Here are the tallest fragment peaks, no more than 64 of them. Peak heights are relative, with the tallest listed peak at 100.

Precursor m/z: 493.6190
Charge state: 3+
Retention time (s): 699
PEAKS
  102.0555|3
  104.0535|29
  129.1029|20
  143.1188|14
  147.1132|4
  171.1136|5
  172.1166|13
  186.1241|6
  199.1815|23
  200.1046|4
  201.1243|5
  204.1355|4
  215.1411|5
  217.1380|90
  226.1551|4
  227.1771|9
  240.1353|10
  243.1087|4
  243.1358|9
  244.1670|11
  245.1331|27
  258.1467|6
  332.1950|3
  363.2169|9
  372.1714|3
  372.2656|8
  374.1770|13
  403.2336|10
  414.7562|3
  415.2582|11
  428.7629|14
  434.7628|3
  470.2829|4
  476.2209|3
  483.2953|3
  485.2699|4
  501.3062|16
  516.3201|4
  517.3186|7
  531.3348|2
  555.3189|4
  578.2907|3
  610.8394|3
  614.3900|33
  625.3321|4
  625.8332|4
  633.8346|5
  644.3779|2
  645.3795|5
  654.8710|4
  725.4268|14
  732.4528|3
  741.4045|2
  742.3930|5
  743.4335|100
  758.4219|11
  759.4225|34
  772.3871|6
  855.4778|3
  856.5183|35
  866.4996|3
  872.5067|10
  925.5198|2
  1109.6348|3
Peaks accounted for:
- 102.0555: Imm-E
- 129.1029: y(1)-H2O
- 143.1188: a(2)
- 147.1132: y(1)
- 171.1136: b(2)
- 201.1243: y(2)-NH3
- 363.2169: y(6)++
- 555.3189: y(10)++
- 610.8394: y(11)-NH3++
- 654.8710: y(12)++
- 725.4268: y(6)
- 925.5198: y(8)
- 1109.6348: y(10)
Shortlist:
1) AVAQALEAEHLKAK, 90%
Mods: none
Matched intensity: 13%
Bonds covered: 5 of 13
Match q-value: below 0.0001
From protein: Beta-lactamase-like (DEACI_1958, A0A8S0X677)
Position in protein: 44-57
Measured neutral mass: 1477.835 Da
Order not shown by the fragments: A1-V2, A3-Q4, A5-L6, E7-A8, E9-A13
Looks chimeric with: MLEIEKPK/2 at m/z 494.28, with y(2) 244.1670, b(2) 245.1331, b(3) 374.1770, y(4) 501.3062, y(5) 614.3900, y(6) 743.4335, y(7) 856.5183

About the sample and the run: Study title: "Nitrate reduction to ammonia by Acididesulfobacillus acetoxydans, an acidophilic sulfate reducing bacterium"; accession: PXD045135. Organism of origin: Acididesulfobacillus acetoxydans. Sample conditions: strain: DSM 29876; material: cells; medium: anoxic basal medium with glycerol and yeast extract; time: mid-exponential phase; treatment: nitrate as electron acceptor (20 mM nitrate). Proteins were cut into peptides with trypsin. Which instrument and fragmentation? Orbitrap Exploris 480 and HCD.